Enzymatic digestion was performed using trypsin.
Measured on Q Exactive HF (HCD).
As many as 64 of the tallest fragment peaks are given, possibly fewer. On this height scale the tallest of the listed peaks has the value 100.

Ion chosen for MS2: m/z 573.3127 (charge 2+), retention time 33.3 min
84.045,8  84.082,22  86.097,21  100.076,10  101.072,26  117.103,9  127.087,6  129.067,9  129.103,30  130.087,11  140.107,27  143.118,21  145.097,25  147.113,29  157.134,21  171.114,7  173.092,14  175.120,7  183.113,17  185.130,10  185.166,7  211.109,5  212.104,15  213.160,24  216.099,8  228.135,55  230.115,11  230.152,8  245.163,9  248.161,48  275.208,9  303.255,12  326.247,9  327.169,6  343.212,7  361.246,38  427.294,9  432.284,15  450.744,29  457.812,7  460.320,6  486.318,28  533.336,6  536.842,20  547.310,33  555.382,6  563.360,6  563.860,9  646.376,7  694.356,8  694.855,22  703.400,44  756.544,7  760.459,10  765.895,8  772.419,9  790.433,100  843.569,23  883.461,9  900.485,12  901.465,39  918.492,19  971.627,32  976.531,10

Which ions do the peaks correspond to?
147.113 y1 +K, 248.161 y2 +T, 432.284 y3 +K[Propionyl], 547.310 y4 +D, 646.376 y5 +V, 703.400 y6 +G, 790.433 y7 +S, 918.492 y8 +Q, 129.067 b2 +GA, 228.135 b3 +V, 129.103 y1-H2O, 130.087 y1-NH3, 230.152 y2-H2O, 772.419 y7-H2O, 900.485 y8-H2O, 901.465 y8-NH3, 450.744 y8-H2O(2+), 101.072 a2, 143.118 internal-AV-CO, 171.114 internal-AV, 216.099 internal-QS, 84.045 Q-NH3 immonium, 84.082 K-NH3 immonium

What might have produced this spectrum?
GAVQSGVDK[Propionyl]TK
Conf.: fairly confident, 90%

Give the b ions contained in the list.
b2 and b3.

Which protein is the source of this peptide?
Perilipin-3 (PLIN3, O60664), residues 156 to 166.

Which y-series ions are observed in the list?
y1, y2, y3, y4, y5, y6, y7 and y8.